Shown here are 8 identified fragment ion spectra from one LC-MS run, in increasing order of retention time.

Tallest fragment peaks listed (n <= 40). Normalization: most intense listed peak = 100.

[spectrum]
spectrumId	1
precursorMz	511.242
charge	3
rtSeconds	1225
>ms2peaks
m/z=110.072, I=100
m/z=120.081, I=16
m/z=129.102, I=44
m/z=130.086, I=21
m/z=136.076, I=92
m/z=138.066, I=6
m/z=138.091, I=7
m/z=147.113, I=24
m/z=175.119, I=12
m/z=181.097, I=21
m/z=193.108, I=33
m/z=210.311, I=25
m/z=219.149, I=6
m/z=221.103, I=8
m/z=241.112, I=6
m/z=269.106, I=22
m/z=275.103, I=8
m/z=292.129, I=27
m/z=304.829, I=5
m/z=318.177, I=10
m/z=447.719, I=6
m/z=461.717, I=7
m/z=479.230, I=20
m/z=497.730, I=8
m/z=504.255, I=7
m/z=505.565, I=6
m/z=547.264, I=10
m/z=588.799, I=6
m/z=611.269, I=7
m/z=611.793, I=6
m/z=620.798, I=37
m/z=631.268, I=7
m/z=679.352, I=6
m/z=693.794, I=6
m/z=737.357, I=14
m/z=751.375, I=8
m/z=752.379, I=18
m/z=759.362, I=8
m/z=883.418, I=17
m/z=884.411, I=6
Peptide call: YQFVGGHPM[Oxidation]AGSHK
Estimated confidence: probable
Monoisotopic mass: 1530.7038 Da; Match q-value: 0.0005; From protein: Prephenate dehydrogenase (tyrA, P20692)
Assigned peaks: Imm-H = 110.072 | Imm-F = 120.081 | y1-H2O = 129.102 | y1-NH3 = 130.086 | Imm-Y = 136.076 | y1 = 147.113 | b2-NH3 = 275.103 | b2 = 292.129 | y10++ = 497.730 | p-NH3+++ = 505.565 | y11++ = 547.264 | y12-CH4SO++ = 588.799 | y12-H2O++ = 611.793 | y12++ = 620.798 | y7-CH4SO = 679.352

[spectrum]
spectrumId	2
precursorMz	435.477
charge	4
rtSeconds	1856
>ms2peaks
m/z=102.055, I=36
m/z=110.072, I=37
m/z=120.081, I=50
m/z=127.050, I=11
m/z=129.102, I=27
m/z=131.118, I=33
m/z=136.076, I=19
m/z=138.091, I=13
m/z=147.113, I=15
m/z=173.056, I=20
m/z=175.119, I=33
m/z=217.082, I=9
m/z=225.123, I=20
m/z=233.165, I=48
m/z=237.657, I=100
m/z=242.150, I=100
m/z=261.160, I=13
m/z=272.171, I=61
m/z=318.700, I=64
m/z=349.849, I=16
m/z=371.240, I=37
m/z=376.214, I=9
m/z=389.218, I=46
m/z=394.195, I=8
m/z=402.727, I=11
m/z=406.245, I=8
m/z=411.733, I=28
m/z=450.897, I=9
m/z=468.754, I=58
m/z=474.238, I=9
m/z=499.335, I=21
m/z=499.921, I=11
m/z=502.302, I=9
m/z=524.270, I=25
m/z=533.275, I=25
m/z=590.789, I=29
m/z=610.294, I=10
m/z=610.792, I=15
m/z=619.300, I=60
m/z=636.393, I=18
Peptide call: LQFIGDENADHKVPR
Estimated confidence: confident
Monoisotopic mass: 1737.8798 Da; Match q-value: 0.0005; From protein: Putative esterase YitV (yitV, P70948)
Assigned peaks: Imm-E = 102.055 | Imm-H = 110.072 | Imm-F = 120.081 | internal-GD = 173.056 | y1 = 175.119 | b2-NH3 = 225.123 | internal-FI-CO = 233.165 | b2 = 242.150 | internal-FI = 261.160 | y2 = 272.171 | y5++ = 318.700 | y3 = 371.240 | y6++ = 376.214 | b3 = 389.218 | y10+++ = 394.195 | y7-H2O++ = 402.727 | y7++ = 411.733 | y12+++ = 450.897 | y8++ = 468.754 | y4 = 499.335 | y13+++ = 499.921 | b4 = 502.302 | y9-H2O++ = 524.270 | y9++ = 533.275 | y10++ = 590.789 | y11-H2O++ = 610.294 | y11-NH3++ = 610.792 | y11++ = 619.300 | y5 = 636.393

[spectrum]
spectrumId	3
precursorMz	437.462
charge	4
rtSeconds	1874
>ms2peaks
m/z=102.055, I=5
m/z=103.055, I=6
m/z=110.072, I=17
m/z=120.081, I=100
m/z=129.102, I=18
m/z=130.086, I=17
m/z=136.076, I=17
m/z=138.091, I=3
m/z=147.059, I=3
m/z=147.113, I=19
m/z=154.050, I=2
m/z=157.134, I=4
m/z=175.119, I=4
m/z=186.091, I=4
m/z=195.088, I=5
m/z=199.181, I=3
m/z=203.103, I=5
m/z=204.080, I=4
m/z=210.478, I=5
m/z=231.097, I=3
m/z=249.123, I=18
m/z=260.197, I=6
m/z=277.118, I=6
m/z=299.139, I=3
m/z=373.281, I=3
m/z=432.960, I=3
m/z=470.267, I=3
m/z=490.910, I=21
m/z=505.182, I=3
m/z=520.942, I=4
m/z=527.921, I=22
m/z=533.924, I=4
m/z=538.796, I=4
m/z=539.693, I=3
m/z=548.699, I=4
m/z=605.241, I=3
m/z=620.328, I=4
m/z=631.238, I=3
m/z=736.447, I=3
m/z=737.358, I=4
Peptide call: FEGC[+71.0371]YHGHGDSLLIK
Estimated confidence: probable
From protein: Glutamate-1-semialdehyde 2,1-aminomutase (hemL, P30949)
Assigned peaks: Imm-E = 102.055 | Imm-H = 110.072 | Imm-F = 120.081 | y1-H2O = 129.102 | y1-NH3 = 130.086 | Imm-Y = 136.076 | y1 = 147.113 | internal-HG = 195.088 | a2 = 249.123 | y2 = 260.197 | b2 = 277.118 | y3 = 373.281 | p-H2O++++ = 432.960 | y9++ = 470.267 | y13+++ = 490.910 | y14+++ = 533.924 | y10++ = 538.796 | y11++ = 620.328 | b11++ = 631.238

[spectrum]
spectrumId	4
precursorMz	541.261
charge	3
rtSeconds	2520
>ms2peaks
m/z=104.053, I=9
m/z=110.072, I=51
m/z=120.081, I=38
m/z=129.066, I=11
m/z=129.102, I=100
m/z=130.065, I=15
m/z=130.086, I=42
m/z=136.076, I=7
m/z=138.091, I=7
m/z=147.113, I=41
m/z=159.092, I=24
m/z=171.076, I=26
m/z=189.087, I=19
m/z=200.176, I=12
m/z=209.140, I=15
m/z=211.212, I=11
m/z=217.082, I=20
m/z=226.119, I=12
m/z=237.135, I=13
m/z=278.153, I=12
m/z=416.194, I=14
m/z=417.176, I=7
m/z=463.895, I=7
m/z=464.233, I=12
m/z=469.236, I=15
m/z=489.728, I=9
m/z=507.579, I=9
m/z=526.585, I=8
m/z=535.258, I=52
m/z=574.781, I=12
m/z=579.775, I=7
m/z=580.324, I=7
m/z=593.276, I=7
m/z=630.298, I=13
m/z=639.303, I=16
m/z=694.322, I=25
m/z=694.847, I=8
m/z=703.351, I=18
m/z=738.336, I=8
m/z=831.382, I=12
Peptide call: TDKEGIFHTEWMK
Estimated confidence: confident
Monoisotopic mass: 1620.7606 Da; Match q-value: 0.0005; From protein: 6-phosphogluconate dehydrogenase, NADP(+)-dependent, decarboxylating (gndA, P80859)
Assigned peaks: Imm-M = 104.053 | Imm-H = 110.072 | Imm-F = 120.081 | y1-H2O = 129.102 | y1-NH3 = 130.086 | y1 = 147.113 | Imm-W = 159.092 | a2 = 189.087 | b2 = 217.082 | y2 = 278.153 | y6++ = 416.194 | internal-TEW = 417.176 | y3 = 464.233 | y11+++ = 469.236 | y7++ = 489.728 | y12+++ = 507.579 | p-H2O+++ = 535.258 | y9++ = 574.781 | b10++ = 579.775 | y4 = 593.276 | y10-H2O++ = 630.298 | y10++ = 639.303 | y5 = 694.322 | y11++ = 703.351 | b12++ = 738.336 | y6 = 831.382

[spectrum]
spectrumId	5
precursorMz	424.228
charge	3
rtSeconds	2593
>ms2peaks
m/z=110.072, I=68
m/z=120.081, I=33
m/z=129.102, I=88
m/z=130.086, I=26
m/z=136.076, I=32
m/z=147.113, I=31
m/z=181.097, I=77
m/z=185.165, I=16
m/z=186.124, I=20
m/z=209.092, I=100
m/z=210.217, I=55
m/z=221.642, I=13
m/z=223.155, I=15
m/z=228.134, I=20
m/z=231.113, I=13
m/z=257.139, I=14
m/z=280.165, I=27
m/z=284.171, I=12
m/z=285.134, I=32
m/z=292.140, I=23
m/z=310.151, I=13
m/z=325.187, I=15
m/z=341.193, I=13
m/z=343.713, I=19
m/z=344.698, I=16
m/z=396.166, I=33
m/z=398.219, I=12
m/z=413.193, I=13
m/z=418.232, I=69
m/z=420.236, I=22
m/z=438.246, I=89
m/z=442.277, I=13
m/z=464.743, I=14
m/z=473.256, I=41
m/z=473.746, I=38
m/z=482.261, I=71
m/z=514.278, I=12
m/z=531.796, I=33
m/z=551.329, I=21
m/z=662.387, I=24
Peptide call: [Gln->pyro-Glu]-QPVQFHIPGHK
Estimated confidence: confident
Monoisotopic mass: 1269.6618 Da; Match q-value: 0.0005; From protein: Arginine decarboxylase (speA, P21885)
Assigned peaks: Imm-H = 110.072 | Imm-F = 120.081 | y1-H2O = 129.102 | y1-NH3 = 130.086 | y1 = 147.113 | a2 = 181.097 | b2 = 209.092 | internal-VQ = 228.134 | internal-FH-CO = 257.139 | a3 = 280.165 | y2 = 284.171 | internal-FH = 285.134 | internal-PGH = 292.140 | internal-PVQ = 325.187 | y3 = 341.193 | y6++ = 344.698 | internal-FHI = 398.219 | internal-QFH = 413.193 | y7++ = 418.232 | y4-H2O = 420.236 | y4 = 438.246 | y8-NH3++ = 473.746 | y8++ = 482.261 | y9++ = 531.796 | y5 = 551.329

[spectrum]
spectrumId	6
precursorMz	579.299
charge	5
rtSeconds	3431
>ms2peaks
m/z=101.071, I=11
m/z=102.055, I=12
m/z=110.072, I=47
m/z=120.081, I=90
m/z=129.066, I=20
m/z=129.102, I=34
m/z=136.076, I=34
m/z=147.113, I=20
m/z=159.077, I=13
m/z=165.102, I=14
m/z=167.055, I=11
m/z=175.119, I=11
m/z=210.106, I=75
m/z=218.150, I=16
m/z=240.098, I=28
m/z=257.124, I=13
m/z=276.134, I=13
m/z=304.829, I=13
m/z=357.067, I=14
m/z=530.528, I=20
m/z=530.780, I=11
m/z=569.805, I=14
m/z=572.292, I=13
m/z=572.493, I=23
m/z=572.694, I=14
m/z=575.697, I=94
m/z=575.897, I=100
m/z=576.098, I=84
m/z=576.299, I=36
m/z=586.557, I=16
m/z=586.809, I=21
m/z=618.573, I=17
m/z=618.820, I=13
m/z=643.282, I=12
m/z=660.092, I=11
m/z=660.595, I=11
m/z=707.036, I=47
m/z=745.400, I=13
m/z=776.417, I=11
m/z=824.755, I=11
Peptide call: QQFQELTESHLALSAAHQELHLYAK
Estimated confidence: probable
Monoisotopic mass: 2891.4566 Da; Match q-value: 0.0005; From protein: Sensor histidine kinase LnrJ (lnrJ, P94438)
Assigned peaks: a1 = 101.071 | Imm-E = 102.055 | Imm-H = 110.072 | Imm-F = 120.081 | y1-H2O = 129.102 | Imm-Y = 136.076 | y1 = 147.113 | internal-SA = 159.077 | y2 = 218.150 | b2-NH3 = 240.098 | b2 = 257.124 | internal-QF = 276.134 | y9++ = 569.805 | p-H2O^5 = 575.697 | p-NH3^5 = 575.897 | p-NH3^5 M+1 = 576.098 | p-NH3^5 M+2 = 576.299 | b5-H2O = 643.282 | y19+++ = 707.036 | y14++ = 776.417

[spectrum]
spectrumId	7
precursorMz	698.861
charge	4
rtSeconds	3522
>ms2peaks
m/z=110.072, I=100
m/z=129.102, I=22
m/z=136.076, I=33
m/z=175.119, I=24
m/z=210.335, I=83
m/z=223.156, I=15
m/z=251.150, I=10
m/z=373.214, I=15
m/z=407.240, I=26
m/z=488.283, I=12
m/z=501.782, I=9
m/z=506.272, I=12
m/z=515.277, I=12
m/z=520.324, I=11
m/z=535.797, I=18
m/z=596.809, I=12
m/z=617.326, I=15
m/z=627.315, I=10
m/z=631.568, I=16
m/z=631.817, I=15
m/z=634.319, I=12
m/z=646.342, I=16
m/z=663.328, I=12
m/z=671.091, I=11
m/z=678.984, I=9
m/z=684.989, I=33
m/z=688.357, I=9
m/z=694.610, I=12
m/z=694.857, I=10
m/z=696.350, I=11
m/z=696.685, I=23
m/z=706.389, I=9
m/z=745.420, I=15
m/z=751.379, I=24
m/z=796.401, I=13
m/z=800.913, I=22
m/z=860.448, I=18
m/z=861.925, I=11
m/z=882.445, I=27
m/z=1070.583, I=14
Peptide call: LGVHIADVSHYVTENSPIDKEALER
Estimated confidence: confident
Monoisotopic mass: 2791.4141 Da; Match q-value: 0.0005; From protein: Ribonuclease R (rnr, O32231)
Assigned peaks: Imm-H = 110.072 | Imm-Y = 136.076 | y1 = 175.119 | internal-HI-CO = 223.156 | internal-HI = 251.150 | y6++ = 373.214 | b4 = 407.240 | y4 = 488.283 | b10-H2O++ = 506.272 | b10++ = 515.277 | b5 = 520.324 | y9++ = 535.797 | b11++ = 596.809 | y5 = 617.326 | y22++++ = 631.568 | y22++++ M+1 = 631.817 | y16+++ = 634.319 | b12++ = 646.342 | y17+++ = 663.328 | p-NH3++++ = 694.610 | p-NH3++++ M+1 = 694.857 | y18+++ = 696.350 | y18+++ M+1 = 696.685 | b7 = 706.389 | y6 = 745.420 | y13++ = 751.379 | y14++ = 800.913 | y7 = 860.448 | b16++ = 861.925 | y15++ = 882.445 | y9 = 1070.583

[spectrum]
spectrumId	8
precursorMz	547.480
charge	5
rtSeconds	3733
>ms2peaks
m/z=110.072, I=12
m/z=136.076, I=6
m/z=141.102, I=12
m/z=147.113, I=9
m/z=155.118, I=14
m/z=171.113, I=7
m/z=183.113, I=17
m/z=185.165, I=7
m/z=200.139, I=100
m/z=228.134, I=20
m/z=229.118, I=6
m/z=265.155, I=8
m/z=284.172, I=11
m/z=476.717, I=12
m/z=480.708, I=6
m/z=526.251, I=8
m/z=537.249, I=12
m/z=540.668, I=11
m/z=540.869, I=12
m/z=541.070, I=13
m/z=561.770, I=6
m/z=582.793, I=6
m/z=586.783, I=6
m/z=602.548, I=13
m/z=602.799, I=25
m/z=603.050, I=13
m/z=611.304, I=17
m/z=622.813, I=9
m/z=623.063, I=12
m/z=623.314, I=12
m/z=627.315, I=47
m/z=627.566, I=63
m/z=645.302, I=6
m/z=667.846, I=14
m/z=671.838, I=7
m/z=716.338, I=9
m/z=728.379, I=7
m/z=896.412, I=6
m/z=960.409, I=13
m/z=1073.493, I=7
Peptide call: NIVAYHEGGHTVIGLVLDEADM[Oxidation]VHK
Estimated confidence: probable
Monoisotopic mass: 2732.3592 Da; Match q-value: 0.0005; From protein: ATP-dependent zinc metalloprotease FtsH (ftsH, P37476)
Assigned peaks: Imm-H = 110.072 | Imm-Y = 136.076 | y1 = 147.113 | a2 = 200.139 | b2 = 228.134 | y2 = 284.172 | y8++ = 480.708 | y9++ = 537.249 | y10++ = 586.783 | y5 = 645.302 | y12++ = 671.838 | y6 = 716.338 | y13++ = 728.379 | y8-CH4SO = 896.412 | y8 = 960.409 | y9 = 1073.493

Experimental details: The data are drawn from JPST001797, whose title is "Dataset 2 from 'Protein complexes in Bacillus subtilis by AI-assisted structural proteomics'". The sample material stems from Bacillus subtilis subsp. subtilis str. 168. Whole-cell crosslinking mass spectrometry maps protein-protein interactions in Bacillus subtilis. Cells were crosslinked in suspension with the cleavable crosslinker DSSO, lysed, and this dataset covers the cell debris (insoluble) proteome, digested, enriched and fractionated by strong cation exchange and peptide size exclusion chromatography. Interactions were used to validate AlphaFold-Multimer structural models. Experimental condition: strain: 168; material: cell debris (insoluble fraction); treatment: in-cell crosslinking with DSSO; fraction: SCX 14. Digestion of the proteins employed trypsin. The instrument was Q Exactive HF.